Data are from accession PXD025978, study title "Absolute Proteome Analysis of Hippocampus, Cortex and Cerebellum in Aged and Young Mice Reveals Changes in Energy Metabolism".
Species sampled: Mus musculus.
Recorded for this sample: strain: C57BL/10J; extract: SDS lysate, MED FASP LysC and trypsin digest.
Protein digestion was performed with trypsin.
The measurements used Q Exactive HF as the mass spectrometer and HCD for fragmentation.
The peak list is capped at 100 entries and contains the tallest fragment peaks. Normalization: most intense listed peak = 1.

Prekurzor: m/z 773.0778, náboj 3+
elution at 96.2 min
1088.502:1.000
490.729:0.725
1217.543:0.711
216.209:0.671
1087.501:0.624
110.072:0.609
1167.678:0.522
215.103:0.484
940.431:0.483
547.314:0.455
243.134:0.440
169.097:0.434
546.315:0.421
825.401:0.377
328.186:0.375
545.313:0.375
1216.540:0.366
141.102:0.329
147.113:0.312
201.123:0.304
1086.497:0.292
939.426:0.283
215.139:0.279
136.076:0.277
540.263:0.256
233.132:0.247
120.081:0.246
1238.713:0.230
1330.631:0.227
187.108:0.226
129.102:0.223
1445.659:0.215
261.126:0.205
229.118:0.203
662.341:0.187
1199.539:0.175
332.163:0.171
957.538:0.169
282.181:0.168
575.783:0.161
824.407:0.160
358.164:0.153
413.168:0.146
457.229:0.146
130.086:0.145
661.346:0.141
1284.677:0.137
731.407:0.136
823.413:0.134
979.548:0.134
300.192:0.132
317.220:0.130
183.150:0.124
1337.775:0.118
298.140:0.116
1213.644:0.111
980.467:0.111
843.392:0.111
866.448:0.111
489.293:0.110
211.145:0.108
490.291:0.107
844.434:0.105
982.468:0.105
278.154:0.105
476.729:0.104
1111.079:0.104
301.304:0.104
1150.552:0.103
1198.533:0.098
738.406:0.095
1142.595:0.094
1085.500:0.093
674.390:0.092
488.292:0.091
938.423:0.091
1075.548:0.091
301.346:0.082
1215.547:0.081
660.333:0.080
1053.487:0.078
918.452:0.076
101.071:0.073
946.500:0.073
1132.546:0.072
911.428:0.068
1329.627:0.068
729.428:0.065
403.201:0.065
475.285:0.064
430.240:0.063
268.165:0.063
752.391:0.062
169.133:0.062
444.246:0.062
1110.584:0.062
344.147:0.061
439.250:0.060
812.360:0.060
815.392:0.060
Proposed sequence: PAEDLCTLHVAPILDNQAVAVK (prob. 0.99)
Mods: none; Formula: C102H169N27O32S; Monoisotopic mass: 2316.2148 Da; Precursor mass error: -1.4 ppm; Bond coverage: 12 of 21; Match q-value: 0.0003; Source protein: Podocalyxin (Podxl, Q9R0M4); Location: 335-356; Organism: Mus musculus; Measured neutral mass: 2316.212 Da; Order not shown by the fragments: L5-L8, P12-I13, L14-D15, N16-V19, A20-V21
Fragment matches: 147.113 -> y1 | 317.220 -> y3 | 729.428 -> y7 | 957.538 -> y9 | 1167.678 -> y11 | 1238.713 -> y12 | 1337.775 -> y13 | 1110.584 -> y21(2+) | 169.097 -> b2 | 298.140 -> b3 | 413.168 -> b4 | 843.392 -> b8 | 490.729 -> b9(2+) | 540.263 -> b10(2+) | 1150.552 -> b11 | 575.783 -> b11(2+) | 129.102 -> y1-18 | 130.086 -> y1-17 | 300.192 -> y3-17 | 1132.546 -> b11-18 | 141.102 -> a2 | 815.392 -> a8 | 268.165 -> internal VAP | 282.181 -> internal API | 358.164 -> internal EDL | 101.071 -> Imm-Q | 110.072 -> Imm-H | 1111.079 -> y21(2+) isotope